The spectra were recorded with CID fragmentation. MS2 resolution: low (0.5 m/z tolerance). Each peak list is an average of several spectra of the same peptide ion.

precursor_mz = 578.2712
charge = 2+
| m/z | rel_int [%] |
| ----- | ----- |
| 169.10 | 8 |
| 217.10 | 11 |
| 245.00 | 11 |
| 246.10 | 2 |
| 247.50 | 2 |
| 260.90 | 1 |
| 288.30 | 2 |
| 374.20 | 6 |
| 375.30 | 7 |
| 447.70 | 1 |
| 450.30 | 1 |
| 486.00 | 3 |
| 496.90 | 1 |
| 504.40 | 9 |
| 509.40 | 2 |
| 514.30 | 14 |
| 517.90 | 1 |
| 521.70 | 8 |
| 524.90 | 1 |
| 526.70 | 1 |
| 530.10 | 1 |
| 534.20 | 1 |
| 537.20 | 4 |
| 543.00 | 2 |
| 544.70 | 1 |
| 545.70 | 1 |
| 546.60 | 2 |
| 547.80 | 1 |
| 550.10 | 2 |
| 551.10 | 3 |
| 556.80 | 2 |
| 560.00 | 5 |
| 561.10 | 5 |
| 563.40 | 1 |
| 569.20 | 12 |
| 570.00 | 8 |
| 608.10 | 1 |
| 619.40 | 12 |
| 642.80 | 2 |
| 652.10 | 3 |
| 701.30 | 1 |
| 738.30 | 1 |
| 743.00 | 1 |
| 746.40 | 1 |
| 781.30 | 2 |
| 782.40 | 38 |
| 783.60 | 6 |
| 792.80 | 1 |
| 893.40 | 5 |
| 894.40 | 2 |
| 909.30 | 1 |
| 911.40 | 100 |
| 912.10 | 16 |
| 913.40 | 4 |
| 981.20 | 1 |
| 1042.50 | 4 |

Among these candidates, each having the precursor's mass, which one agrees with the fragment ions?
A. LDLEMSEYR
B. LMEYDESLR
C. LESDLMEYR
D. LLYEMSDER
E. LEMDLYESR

B.

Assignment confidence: firm, 99%
Fragment matches: {"a2": 217.10, "b2": 245.00, "y2": 288.30, "b3": 374.20, "y3": 375.30, "y4": 504.40, "y8++": 521.70, "b4": 537.20, "p-H2O++": 569.20, "y5": 619.40, "b5": 652.10, "y6": 782.40, "y6 isotope": 783.60, "y7-H2O": 893.40, "y7": 911.40, "y8": 1042.50}